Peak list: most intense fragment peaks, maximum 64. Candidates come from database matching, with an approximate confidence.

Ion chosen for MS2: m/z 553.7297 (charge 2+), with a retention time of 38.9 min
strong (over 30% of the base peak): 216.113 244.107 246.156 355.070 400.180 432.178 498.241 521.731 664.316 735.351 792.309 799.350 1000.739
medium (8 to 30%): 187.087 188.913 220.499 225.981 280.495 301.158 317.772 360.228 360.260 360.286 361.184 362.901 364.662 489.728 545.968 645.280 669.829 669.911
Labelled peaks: 216.113 [a2], 244.107 [b2], 246.156 [y2], 361.184 [y3], 400.180 [y7-CH4SO++], 432.178 [y7++], 498.241 [y4], 521.731 [precursor-CH4SO++], 645.280 [y5], 792.309 [y6], 799.350 [y7-CH4SO]
Interpretation: GWAM(ox)M(ox)HDAR
Chance of being right: 0.99
PTMs: oxidation on M4 and oxidation on M5; Calculated monoisotopic mass: 1105.4433 Da; Precursor mass error: +1.4 ppm; Share of listed intensity explained: 52%; Bond coverage: 6 of 8; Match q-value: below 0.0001; Protein: Pentapeptide repeat family protein (CT2067, Q8KAT8); Protein positions: 206-214; Species: Chlorobaculum tepidum; Observed mass: 1105.445 Da; Order not shown by the fragments: G1-W2, A8-R9

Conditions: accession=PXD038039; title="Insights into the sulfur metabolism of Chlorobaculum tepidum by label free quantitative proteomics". In terms of species, the sample is from Chlorobaculum tepidum TLS. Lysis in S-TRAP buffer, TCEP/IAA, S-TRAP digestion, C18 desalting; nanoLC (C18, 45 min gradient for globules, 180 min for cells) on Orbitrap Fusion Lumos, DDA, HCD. The sample: material: whole cell lysate; time: 40 hours post incubation. The peptides result from digestion with trypsin. Fragmentation | HCD.